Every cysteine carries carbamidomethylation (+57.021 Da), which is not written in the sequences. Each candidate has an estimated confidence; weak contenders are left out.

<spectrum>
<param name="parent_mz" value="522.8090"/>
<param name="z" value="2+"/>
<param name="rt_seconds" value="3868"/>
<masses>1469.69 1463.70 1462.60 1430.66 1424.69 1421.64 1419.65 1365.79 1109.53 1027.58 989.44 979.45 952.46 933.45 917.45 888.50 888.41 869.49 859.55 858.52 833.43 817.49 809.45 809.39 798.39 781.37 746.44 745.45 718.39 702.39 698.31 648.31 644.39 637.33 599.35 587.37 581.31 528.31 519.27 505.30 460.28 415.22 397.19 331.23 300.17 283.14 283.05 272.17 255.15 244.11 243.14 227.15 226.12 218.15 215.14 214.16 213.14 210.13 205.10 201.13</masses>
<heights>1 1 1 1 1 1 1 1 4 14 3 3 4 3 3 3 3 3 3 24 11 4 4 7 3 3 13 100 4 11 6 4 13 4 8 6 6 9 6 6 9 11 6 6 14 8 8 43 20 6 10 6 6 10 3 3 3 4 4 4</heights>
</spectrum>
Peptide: WITALELAK (0.99)
Modifications: none | Calculated monoisotopic mass: 1043.6015 Da | Bond coverage: 6 of 8 | Neutral mass: 1043.603 Da
Fragment assignments: 745.45 y7, 272.17 a2, 858.52 y8, 300.17 b2, 644.39 y6, 415.22 int. TALE, 218.15 y2, 460.28 y4, 331.23 y3, 809.45 b7-H2O

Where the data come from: The sample is from Oncorhynchus mykiss. Conditions of this sample: material: posterior intestinal mucosa; treatment: Yersinia ruckeri biotype 2 (A7959-11) bath exposure; time: 3 days post exposure; extract: FASP tryptic digest. Proteins were digested with trypsin. Instrument: TripleTOF 5600.